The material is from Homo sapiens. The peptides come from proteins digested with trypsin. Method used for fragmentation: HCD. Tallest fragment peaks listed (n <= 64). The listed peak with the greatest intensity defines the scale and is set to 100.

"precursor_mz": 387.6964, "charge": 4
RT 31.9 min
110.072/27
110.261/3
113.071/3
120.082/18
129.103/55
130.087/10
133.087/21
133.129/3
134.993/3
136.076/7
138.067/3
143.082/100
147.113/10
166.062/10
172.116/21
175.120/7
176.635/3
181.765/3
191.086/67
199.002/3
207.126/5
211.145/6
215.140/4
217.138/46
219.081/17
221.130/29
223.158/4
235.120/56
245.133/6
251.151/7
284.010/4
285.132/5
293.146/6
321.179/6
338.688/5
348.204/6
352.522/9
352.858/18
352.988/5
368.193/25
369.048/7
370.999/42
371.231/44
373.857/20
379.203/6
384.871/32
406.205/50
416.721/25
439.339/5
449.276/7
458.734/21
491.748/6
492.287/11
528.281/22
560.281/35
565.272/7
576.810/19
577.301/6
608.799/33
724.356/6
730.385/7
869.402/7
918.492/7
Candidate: SMIPHLESGM(ox)KSSK
Reliability: 99%
Modifications: oxidation on M10 | Formula: C64H110N18O22S2 | Calculated monoisotopic mass: 1546.7483 Da | Intensity explained: 38% | Protein's organism: Homo sapiens
Identified fragments:
110.072/27 "immonium H"
110.261/3 "none"
113.071/3 "none"
120.082/18 "none"
129.103/55 "y1-H2O+"
130.087/10 "y1-NH3+"
133.087/21 "none"
133.129/3 "none"
134.993/3 "none"
136.076/7 "none"
138.067/3 "none"
143.082/100 "none"
147.113/10 "y1+"
166.062/10 "none"
172.116/21 "none"
175.120/7 "none"
176.635/3 "none"
181.765/3 "none"
191.086/67 "a2+"
199.002/3 "none"
207.126/5 "none"
211.145/6 "none"
215.140/4 "none"
217.138/46 "none"
219.081/17 "b2+"
221.130/29 "none"
223.158/4 "none"
235.120/56 "none"
245.133/6 "none"
251.151/7 "none"
284.010/4 "none"
285.132/5 "none"
293.146/6 "none"
321.179/6 "y3+"
338.688/5 "none"
348.204/6 "int. IPH"
352.522/9 "none"
352.858/18 "none"
352.988/5 "none"
368.193/25 "none"
369.048/7 "none"
370.999/42 "none"
371.231/44 "none"
373.857/20 "y10+++"
379.203/6 "none"
384.871/32 "none"
406.205/50 "y11+++"
416.721/25 "none"
439.339/5 "none"
449.276/7 "y4+"
458.734/21 "none"
491.748/6 "y9++"
492.287/11 "none"
528.281/22 "y10-CH4SO++"
560.281/35 "y10++"
565.272/7 "none"
576.810/19 "y11-CH4SO++"
577.301/6 "none"
608.799/33 "y11++"
724.356/6 "none"
730.385/7 "none"
869.402/7 "y8+"
918.492/7 "y9-CH4SO+"